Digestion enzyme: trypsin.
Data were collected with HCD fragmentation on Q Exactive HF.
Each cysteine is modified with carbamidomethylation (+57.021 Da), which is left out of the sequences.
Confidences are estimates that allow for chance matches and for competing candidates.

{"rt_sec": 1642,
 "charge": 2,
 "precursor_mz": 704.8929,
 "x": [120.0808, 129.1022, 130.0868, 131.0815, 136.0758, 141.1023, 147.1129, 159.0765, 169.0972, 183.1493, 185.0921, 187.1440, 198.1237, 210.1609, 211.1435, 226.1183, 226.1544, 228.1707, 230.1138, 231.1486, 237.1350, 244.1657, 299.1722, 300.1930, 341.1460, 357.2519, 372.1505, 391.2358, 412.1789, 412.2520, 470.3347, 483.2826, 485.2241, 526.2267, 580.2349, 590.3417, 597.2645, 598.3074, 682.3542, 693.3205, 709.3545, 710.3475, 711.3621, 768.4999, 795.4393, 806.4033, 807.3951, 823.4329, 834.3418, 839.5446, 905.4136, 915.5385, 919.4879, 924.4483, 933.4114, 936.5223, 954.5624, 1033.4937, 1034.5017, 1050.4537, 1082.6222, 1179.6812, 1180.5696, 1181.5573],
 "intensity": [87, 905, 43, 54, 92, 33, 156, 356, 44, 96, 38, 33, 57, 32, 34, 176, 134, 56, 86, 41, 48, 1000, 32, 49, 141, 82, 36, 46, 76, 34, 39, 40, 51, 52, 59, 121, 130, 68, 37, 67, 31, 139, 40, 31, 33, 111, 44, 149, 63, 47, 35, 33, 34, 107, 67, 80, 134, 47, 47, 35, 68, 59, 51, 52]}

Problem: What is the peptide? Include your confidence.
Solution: TGAPQDANAILIPK
P(correct): 99%
Not ruled out: none close

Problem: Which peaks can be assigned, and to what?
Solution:
147.11,y1
244.17,y2
357.25,y3
470.33,y4
768.50,y7
839.54,y8
954.56,y9
1082.62,y10
1179.68,y11
590.34,y11 2+
159.08,b2
230.11,b3
129.10,y1-H2O
130.09,y1-NH3
226.15,y2-H2O
131.08,a2
226.12,int(GAP)
299.17,int(NAI)
341.15,int(PQD)
372.15,int(DANA)
526.23,int(PQDAN)
597.26,int(PQDANA)

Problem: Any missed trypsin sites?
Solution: None present.